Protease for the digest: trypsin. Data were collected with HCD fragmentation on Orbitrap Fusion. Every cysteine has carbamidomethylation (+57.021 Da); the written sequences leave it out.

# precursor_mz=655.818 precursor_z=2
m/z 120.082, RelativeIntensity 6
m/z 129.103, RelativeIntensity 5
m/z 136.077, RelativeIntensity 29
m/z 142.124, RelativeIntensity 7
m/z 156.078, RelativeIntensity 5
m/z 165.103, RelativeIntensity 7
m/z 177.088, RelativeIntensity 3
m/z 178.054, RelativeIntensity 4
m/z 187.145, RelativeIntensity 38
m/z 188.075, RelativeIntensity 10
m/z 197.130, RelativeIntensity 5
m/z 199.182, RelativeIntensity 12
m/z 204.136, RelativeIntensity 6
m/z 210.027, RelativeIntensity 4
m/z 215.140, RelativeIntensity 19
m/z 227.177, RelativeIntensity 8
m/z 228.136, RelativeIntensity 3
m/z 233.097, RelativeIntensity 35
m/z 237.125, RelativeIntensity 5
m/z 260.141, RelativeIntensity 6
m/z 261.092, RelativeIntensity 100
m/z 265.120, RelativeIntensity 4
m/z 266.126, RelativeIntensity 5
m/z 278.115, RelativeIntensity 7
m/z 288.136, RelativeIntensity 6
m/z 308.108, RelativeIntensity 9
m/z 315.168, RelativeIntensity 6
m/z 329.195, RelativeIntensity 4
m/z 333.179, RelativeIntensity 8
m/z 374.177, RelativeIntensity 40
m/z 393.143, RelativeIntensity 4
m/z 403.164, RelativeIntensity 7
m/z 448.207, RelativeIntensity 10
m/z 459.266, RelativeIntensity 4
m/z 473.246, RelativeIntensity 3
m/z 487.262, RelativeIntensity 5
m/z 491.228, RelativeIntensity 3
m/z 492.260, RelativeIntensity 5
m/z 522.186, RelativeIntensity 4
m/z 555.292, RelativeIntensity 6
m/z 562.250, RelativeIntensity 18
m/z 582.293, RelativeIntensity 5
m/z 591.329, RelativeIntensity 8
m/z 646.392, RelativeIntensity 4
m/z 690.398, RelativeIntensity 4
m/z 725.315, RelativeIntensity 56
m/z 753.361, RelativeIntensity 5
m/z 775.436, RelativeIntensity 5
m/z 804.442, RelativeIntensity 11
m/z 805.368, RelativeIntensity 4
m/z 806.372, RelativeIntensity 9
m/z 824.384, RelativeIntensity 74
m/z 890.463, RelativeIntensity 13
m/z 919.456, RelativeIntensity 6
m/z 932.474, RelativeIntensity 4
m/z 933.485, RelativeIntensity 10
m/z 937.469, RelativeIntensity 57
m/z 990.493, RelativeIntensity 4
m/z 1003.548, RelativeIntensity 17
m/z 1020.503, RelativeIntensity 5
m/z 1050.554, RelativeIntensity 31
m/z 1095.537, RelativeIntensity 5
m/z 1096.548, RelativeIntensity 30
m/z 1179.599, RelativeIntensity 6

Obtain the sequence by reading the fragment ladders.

The neutral mass calculated from the precursor m/z 655.818 and charge 2+ is 1309.621 Da.

The y-ion series, read from the C-terminus, with a start of 19.018 (water plus a proton):
y2 204.136: +185.118 = perhaps G + K (order unknown)
y3 333.179: +129.043 = E
y4 448.207: +115.028 = D
y5 562.250: +114.043 = N
y6 725.315: +163.065 = Y
y7 824.384: +99.069 = V
y8 937.469: +113.085 = L/I
y9 1050.554: +113.085 = L/I
y10 1179.599: +129.045 = E
Last y ion to whole peptide (MH+): 131.03 = M

Beginning at a proton (1.007), read the b ions from the N-terminus:
b2 261.092: +260.085 = perhaps E + M (order unknown)
b3 374.177: +113.085 = L/I
b4 487.262: +113.085 = L/I

What the steps support is MELLVYNDE[185.118]; they leave the rest open. Each L may be isoleucine.

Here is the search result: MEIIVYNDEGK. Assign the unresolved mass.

GK accounts for the 185.118 gap (calc. 185.116).
Calculated mass 1309.622 Da; observed 1309.621 Da.

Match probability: 99%
Identified fragments:
  129.103 y1-H2O
  136.077 imm(Y)
  199.182 int. II-CO
  204.136 y2
  227.177 int. II
  233.097 a2
  261.092 b2
  278.115 int. YN
  315.168 y3-H2O
  333.179 y3
  374.177 b3
  393.143 int. YND
  448.207 y4
  459.266 a4
  487.262 b4
  522.186 int. YNDE
  562.250 y5
  725.315 y6
  806.372 y7-H2O
  824.384 y7
  919.456 y8-H2O
  937.469 y8
  1050.554 y9
  1179.599 y10